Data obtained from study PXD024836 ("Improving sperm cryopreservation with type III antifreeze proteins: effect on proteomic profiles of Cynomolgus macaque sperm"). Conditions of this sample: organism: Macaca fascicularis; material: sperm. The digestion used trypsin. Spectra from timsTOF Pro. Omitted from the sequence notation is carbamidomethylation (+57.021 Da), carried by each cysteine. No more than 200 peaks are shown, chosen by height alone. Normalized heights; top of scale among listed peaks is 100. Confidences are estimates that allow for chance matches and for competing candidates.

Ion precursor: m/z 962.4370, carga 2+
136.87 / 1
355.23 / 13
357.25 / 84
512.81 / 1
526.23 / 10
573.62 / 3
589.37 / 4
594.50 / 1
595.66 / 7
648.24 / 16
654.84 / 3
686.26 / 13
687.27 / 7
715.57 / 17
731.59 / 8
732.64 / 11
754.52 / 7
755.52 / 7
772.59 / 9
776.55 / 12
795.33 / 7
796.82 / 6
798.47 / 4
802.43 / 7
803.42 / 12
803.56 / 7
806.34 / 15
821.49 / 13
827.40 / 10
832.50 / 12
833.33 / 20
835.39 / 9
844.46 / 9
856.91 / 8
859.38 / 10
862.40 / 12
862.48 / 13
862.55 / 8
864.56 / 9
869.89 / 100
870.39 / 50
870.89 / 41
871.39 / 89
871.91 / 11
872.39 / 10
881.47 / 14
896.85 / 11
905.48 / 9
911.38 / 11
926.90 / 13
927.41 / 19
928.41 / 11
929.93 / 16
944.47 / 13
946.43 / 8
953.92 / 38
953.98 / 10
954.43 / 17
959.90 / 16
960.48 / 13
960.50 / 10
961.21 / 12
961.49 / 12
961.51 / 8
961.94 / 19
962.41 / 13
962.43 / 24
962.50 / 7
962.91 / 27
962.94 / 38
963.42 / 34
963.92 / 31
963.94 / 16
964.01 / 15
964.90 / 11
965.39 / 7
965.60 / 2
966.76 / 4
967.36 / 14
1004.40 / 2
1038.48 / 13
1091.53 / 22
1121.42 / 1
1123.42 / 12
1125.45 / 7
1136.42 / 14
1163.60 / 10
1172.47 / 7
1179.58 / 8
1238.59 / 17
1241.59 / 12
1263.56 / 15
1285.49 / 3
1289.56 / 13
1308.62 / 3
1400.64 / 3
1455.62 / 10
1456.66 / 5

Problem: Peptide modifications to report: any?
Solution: None to report.

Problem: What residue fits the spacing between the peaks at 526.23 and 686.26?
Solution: Delta = 160.03; match: cysteine (C) with carbamidomethylation (residue mass 160.03).

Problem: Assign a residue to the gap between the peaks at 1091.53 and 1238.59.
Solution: Difference 147.06, in line with phenylalanine (F) (residue mass 147.07).

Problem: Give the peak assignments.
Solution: 357.25 -> y3 +PLK, 802.43 -> y6 +WQM, 960.50 -> y8 +GT, 1091.53 -> y9 +M, 1238.59 -> y10 +F, 1455.62 -> y12 +GC, 869.89 -> y14^2 +PW, 926.90 -> y15^2 +N, 526.23 -> b5, 686.26 -> b6 +C, 833.33 -> b7 +F, 953.92 -> precursor-NH3^2, 962.43 -> precursor^2, 870.39 -> y14^2 iso1, 870.89 -> y14^2 iso2, 927.41 -> y15^2 iso1, 954.43 -> precursor-NH3^2 iso1, 961.51 -> y8 iso1, 962.94 -> precursor^2 iso1

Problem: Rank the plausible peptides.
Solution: ANPWGCFMGTWQMPLK
Est. probability: 0.90

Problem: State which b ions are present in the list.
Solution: b5, b6 and b7.

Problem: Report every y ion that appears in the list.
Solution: y3, y6, y8, y9, y10, y12, y14 and y15.

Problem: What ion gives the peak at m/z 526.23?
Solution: The peak at m/z 526.23 is b5: the first 5 residues (ANPWG), charge 1+.

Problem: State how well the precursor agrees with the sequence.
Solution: m/z (calc) = 962.4388; error = -1.8 ppm.